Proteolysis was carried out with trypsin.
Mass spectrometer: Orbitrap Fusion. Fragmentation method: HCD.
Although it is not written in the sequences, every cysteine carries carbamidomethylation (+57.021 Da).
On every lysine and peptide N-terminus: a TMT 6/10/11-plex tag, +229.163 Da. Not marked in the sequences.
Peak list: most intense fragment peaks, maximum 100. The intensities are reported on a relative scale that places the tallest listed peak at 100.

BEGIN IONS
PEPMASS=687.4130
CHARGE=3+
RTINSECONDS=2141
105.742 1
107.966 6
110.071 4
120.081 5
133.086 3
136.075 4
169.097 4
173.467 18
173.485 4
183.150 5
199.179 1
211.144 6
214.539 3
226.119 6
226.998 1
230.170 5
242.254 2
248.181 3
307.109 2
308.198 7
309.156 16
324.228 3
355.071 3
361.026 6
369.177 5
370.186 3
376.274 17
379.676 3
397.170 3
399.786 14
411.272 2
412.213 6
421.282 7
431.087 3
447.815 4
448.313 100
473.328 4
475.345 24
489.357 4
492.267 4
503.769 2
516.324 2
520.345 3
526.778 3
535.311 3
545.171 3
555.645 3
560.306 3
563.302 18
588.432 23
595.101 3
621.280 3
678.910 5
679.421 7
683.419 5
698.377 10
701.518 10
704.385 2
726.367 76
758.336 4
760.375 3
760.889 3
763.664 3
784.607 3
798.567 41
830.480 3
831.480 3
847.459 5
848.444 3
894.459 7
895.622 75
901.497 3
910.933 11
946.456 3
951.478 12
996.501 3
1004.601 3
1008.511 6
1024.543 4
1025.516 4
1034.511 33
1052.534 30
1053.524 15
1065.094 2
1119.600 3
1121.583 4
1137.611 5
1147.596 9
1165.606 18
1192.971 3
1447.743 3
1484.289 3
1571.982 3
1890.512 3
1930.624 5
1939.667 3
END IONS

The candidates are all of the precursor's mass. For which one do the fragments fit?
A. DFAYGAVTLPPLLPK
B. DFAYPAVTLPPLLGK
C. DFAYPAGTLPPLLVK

DFAYPAGTLPPLLVK (C). The b and y ion matches total 5 for A, 5 for B and 15 for C.

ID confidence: 0.99
Peak assignments:
mz,ion
120.081,Imm-F
136.075,Imm-Y
169.097,internal PA
183.150,internal LP-CO
211.144,internal LP
226.119,internal PAG
230.170,tag ion
308.198,internal LPP
324.228,internal PLL
376.274,y1+
399.786,y5++
421.282,internal LPPL
448.313,y6++
475.345,y2+
492.267,b2+
535.311,a3+
563.302,b3+
588.432,y3+
698.377,a4+
701.518,y4+
726.367,b4+
798.567,y5+
894.459,b6+
895.622,y6+
951.478,b7+
1034.511,b8-H2O+
1052.534,b8+
1137.611,a9+
1147.596,b9-H2O+
1165.606,b9+